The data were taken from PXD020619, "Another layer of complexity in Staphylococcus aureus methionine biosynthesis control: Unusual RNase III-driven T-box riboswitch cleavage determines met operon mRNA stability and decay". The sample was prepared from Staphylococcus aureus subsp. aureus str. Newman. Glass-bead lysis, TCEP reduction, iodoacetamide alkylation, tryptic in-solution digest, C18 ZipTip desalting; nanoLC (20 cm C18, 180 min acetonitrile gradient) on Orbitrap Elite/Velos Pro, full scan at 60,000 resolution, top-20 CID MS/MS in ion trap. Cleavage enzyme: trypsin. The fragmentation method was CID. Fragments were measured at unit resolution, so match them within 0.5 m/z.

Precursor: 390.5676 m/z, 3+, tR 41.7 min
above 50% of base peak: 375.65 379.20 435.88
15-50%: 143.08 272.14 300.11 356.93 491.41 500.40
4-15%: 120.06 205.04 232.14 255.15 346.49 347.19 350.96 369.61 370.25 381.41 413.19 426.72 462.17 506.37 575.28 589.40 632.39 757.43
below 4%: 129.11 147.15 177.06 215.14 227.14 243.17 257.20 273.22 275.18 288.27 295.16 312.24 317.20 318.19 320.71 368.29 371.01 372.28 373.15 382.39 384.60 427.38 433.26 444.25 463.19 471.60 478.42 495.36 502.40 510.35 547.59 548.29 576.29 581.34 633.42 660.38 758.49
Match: [Carbamidomethyl]-LELPASNIKK
Est. probability: 0.85
Modified residues: carbamidomethylation on the N-terminus
Theoretical neutral mass: 1168.6816 Da
Matched intensity: 55%
Backbone bonds with an ion: 7 of 9
Source protein: Small ribosomal subunit protein uS8 (rpsH, A6QJ78)
Residues: 25-34
Residues the ladder does not order: N7-I8
Fragment assignments:
| m/z | ion |
|---|---|
| 143.08 | a1 |
| 272.14 | a2 |
| 275.18 | y2 |
| 295.16 | y5++ |
| 300.11 | b2 |
| 379.20 | y7++ |
| 413.19 | b3 |
| 435.88 | y8++ |
| 491.41 | y9-H2O++ |
| 500.40 | y9++ |
| 502.40 | y4 |
| 510.35 | b4 |
| 581.34 | b5 |
| 589.40 | y5 |
| 660.38 | y6 |
| 757.43 | y7 |
| 758.49 | y7 iso1 |